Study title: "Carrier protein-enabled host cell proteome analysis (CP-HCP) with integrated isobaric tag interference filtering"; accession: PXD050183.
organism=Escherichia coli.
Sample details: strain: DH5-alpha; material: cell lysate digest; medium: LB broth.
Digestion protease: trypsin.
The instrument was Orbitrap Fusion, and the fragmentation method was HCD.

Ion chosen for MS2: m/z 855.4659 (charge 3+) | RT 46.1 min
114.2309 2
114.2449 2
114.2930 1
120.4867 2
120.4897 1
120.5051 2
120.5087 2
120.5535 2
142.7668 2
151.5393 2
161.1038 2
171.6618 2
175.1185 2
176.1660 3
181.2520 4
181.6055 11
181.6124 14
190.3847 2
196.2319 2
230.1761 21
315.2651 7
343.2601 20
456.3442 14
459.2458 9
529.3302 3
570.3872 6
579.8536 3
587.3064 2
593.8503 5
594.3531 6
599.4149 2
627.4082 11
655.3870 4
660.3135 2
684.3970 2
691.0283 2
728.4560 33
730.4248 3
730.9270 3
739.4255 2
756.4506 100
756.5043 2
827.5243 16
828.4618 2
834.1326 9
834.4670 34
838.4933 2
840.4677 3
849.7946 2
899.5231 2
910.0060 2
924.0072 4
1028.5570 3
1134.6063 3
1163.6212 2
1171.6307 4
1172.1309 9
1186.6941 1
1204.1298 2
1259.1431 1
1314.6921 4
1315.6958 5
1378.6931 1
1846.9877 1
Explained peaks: y1 = 175.1185 | b2 = 459.2458 | b5(2+) = 529.3302 | b3 = 587.3064 | b6(2+) = 593.8503 | b6(2+) iso1 = 594.3531 | y6 = 655.3870 | precursor-CH4SO(3+) = 834.1326 | y8 = 840.4677 | precursor-NH3(3+) = 849.7946 | y14-H2O(2+) = 924.0072 | y10 = 1134.6063 | b6 = 1186.6941 | y12 = 1378.6931 | y14-H2O = 1846.9877
Interpretation: [TMT6plex]-NDQLK[TMT6plex]EPM[Oxidation]FFGQPVNVAR (90%)
Modified residues: a TMT 6/10/11-plex tag on the N-terminus, a TMT 6/10/11-plex tag on K5 and oxidation on M8
Formula: C109[13C]8H184N28[15N]2O32S
Monoisotopic mass: 2563.3623 Da
Precursor mass error: +5.3 ppm
Explained intensity: 13%
Source protein: Ribonucleoside-diphosphate reductase 1 subunit beta (nrdB, P69925)
Organism: Escherichia coli
Measured neutral mass: 2563.376 Da
Order taken from the database: N1-D2, L4-K5, P7-M8, G11-Q12, P13-A17